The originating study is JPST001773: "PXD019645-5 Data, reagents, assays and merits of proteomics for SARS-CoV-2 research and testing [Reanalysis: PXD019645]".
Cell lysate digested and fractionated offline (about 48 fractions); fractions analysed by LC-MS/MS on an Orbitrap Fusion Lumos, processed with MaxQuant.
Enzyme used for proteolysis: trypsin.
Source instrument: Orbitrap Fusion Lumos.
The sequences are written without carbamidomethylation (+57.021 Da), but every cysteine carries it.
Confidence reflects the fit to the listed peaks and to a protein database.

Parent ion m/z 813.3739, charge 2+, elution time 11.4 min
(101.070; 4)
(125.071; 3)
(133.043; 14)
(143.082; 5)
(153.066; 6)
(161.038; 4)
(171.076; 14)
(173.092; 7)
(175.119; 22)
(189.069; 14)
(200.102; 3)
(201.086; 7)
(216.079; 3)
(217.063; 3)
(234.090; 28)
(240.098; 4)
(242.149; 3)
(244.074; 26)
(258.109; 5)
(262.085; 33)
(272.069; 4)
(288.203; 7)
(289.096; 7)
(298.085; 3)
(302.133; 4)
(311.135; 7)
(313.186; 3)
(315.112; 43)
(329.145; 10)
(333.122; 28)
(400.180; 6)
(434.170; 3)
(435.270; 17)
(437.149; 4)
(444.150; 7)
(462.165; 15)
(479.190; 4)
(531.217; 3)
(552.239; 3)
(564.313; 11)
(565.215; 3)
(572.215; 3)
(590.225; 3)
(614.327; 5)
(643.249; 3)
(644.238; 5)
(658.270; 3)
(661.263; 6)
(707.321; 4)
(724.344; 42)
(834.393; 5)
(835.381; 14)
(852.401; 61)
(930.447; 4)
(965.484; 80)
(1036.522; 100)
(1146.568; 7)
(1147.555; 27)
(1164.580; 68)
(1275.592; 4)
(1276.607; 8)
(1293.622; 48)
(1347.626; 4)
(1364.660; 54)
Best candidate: CTAEQALQCEFLR
Confidence: 0.99
Molecular formula: C67H108N20O23S2; Precursor error: -0.3 ppm; Share of listed intensity explained: 91%; Cleavages seen: 11 of 12; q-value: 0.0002; Residues the ladder does not order: C1-T2
Identified fragments:
y8+ 1036.522
y7+ 965.484
y9+ 1164.580
y6+ 852.401
y11+ 1364.660
y10+ 1293.622
b3-H2O+ 315.112
y5+ 724.344
b2+ 262.085
a2+ 234.090
b3+ 333.122
y9-NH3+ 1147.555
b2-H2O+ 244.074
y1+ 175.119
y3+ 435.270
b4+ 462.165
y6-NH3+ 835.381
a1+ 133.043
y4+ 564.313
internal AEQ 329.145
y10-NH3+ 1276.607
internal AE 201.086
internal QC 289.096
y9-H2O+ 1146.568
b4-H2O+ 444.150
y2+ 288.203
internal TA 173.092
internal AEQ-H2O 311.135
internal AEQA 400.180
b6+ 661.263
internal EQ 258.109
y6-H2O+ 834.393
b6-NH3+ 644.238
internal CEF 437.149
internal EQ-H2O 240.098
internal TAE 302.133
y11-NH3+ 1347.626
y5-NH3+ 707.321
imm. Q 101.070
internal QA 200.102
internal QAL 313.186
b5+ 590.225
b6-H2O+ 643.249
b5-H2O+ 572.215
internal LQ 242.149
a4+ 434.170